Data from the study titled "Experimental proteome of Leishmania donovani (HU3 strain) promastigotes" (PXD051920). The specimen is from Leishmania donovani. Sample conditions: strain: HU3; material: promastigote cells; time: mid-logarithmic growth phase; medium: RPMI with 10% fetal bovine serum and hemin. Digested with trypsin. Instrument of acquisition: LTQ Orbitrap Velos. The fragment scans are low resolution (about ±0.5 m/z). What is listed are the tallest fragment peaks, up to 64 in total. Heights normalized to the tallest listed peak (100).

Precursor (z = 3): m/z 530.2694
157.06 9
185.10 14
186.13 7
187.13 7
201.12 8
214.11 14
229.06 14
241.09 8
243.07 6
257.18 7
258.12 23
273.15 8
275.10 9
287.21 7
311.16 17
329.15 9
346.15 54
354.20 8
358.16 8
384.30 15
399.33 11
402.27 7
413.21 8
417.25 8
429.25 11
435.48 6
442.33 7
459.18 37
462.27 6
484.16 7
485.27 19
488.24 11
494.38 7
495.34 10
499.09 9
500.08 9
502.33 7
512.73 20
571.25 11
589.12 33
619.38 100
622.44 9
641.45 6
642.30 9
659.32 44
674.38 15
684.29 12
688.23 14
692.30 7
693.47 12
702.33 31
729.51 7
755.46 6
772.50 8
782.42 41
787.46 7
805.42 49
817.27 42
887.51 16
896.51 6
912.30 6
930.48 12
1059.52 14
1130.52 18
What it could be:
1. AWDDTIDLEALAQK | 99%
Modified residues: none
Elemental formula: C70H109N17O25
Calculated mass: 1587.7781 Da
Bonds covered: 10 of 13
Measured neutral mass: 1587.786 Da
Order not fixed by the main ion series: A1-W2, Q13-K14
Interpreted peaks: 257.18 = y(2)-18, 258.12 = b(2), 275.10 = y(2), 329.15 = y(3)-17, 346.15 = y(3), 442.33 = y(4)-17, 459.18 = y(4), 488.24 = b(4), 571.25 = b(5)-18, 589.12 = b(5), 622.44 = b(11)^2+, 641.45 = y(6)-18, 642.30 = y(6)-17, 659.32 = y(6), 674.38 = a(6), 684.29 = b(6)-18, 702.33 = b(6), 755.46 = y(7)-17, 772.50 = y(7), 817.27 = b(7), 887.51 = y(8), 930.48 = b(8), 1059.52 = b(9), 1130.52 = b(10)